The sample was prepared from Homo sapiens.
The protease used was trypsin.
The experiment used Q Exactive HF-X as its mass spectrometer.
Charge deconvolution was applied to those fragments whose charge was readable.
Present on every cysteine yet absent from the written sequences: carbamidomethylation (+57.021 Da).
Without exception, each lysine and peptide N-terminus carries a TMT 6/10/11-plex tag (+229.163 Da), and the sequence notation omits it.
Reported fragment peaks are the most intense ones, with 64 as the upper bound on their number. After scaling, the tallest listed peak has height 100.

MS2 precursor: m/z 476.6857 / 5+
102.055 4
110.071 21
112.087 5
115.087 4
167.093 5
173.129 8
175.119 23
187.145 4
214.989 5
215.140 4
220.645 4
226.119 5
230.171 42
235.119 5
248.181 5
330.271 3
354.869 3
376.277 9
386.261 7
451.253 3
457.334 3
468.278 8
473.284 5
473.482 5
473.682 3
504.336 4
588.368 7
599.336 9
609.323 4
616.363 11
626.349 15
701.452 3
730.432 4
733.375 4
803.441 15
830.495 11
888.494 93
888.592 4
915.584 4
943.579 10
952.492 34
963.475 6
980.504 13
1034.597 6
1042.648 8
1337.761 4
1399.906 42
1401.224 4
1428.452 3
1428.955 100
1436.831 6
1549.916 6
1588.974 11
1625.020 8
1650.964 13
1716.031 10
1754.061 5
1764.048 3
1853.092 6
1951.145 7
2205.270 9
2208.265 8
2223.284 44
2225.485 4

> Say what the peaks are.
230.171 is whole tag; 1399.906 is b8; 175.119 is y1; 110.071 is imm(H); 626.349 is y5; 980.504 is y8; 1650.964 is y12; 616.363 is b3; 830.495 is b5; 943.579 is b6; 599.336 is b3-NH3; 1042.648 is b7; 468.278 is y3; 1625.020 is b10; 588.368 is a3; 1436.831 is y10; 963.475 is y8-NH3; 1549.916 is y11; 473.482 is p-NH3 5+ isotope; 112.087 is imm(R-NH3); 1754.061 is b11; 473.284 is p-NH3 5+; 102.055 is imm(E); 1337.761 is y9; 609.323 is y5-NH3; 915.584 is a6; 473.682 is p-NH3 5+ 2nd isotope; 451.253 is y3-NH3; 1764.048 is y13

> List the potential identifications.
RTEITIVKPQESAHRR
Chance of being right: 99%

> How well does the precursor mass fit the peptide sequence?
We calculate m/z 476.6855, so the error is +0.4 ppm.